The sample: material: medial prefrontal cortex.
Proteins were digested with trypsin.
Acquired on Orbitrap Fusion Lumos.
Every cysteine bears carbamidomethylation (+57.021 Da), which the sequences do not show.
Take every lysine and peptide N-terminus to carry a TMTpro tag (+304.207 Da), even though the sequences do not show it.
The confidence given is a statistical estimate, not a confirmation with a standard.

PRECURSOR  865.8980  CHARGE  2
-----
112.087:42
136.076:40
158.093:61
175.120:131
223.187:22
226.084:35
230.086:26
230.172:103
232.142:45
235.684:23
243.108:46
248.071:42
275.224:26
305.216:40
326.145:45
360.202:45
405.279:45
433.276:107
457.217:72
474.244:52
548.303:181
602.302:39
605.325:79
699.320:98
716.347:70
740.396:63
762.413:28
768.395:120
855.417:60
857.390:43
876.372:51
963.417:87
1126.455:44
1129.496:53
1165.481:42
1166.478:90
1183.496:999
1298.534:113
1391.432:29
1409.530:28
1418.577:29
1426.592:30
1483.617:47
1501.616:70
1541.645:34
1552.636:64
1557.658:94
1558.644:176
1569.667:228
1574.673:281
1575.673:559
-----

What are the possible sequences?
  QDGYSCNQNQGR 99%

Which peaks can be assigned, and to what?
y10 (1183.50), b2 (548.30), y1 (175.12), b4 (768.40), y11 (1298.53), b1 (433.28), y6-NH3 (699.32), y10-NH3 (1166.48), y8 (963.42), b3 (605.33), y4-NH3 (457.22), y6 (716.35), a4 (740.40), y1-NH3 (158.09), b5 (855.42), b7 (1129.50), y4 (474.24), y7 (876.37), int NQ (243.11), a1 (405.28), y3 (360.20), y2 (232.14), parent-NH3²⁺ (857.39), y10-H2O (1165.48), int SC (248.07), R-NH3 immonium (112.09), Y immonium (136.08), tag ion (305.22), y5 (602.30)

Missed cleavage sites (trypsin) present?
There are none.

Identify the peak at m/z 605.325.
m/z 605.325 corresponds to b3, i.e. the first 3 residues (QDG), charge 1+.

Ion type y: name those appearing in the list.
y1, y2, y3, y4, y5, y6, y7, y8, y10 and y11.